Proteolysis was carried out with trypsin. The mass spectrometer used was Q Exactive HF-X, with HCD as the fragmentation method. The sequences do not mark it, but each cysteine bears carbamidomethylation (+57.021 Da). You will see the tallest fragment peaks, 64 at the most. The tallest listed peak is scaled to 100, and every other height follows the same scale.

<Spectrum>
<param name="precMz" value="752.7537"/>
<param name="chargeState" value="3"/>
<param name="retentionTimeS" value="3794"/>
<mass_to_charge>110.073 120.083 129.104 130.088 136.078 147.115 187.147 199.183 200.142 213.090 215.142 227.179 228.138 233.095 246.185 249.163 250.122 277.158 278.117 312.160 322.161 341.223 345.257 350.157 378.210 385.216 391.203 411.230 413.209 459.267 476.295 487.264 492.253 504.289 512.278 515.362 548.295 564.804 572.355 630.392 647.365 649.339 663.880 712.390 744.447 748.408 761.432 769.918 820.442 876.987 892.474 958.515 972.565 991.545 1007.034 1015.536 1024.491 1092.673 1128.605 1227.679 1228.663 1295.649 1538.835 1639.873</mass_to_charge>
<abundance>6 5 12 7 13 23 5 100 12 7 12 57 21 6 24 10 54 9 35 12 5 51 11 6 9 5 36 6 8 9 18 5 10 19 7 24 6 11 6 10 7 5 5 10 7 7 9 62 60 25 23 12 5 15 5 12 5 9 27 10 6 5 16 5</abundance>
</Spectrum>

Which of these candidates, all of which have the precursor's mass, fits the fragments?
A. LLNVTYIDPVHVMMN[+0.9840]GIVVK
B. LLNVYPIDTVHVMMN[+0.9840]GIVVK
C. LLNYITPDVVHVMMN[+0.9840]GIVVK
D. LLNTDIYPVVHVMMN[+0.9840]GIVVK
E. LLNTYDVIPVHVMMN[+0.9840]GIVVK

Answer: C

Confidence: very strong, 99%
Labelled peaks:
110.073 imm. H
129.104 y1-H2O
130.088 y1-NH3
136.078 imm. Y
147.115 y1
187.147 int IT-CO
199.183 a2
200.142 int LN-CO
213.090 int PD
215.142 int IT
227.179 b2
228.138 int LN
246.185 y2
249.163 int YI-CO
250.122 int NY-CO
277.158 int YI
278.117 int NY
312.160 int PDV
341.223 b3
345.257 y3
378.210 int YIT
385.216 int N[+0.9840]GIV
391.203 int LNY
411.230 int PDVV
413.209 int TPDV
476.295 a4
487.264 b4-NH3
492.253 int NYIT
504.289 b4
515.362 y5
564.804 y10(2+)
630.392 y6
663.880 y12(2+)
712.390 y13-H2O(2+)
748.408 b13(2+)
761.432 y7
769.918 y14(2+)
820.442 y15(2+)
876.987 y16(2+)
892.474 y8
958.515 y17(2+)
991.545 y9
1007.034 y18-NH3(2+)
1015.536 y18(2+)
1128.605 y10
1227.679 y11
1538.835 y14
1639.873 y15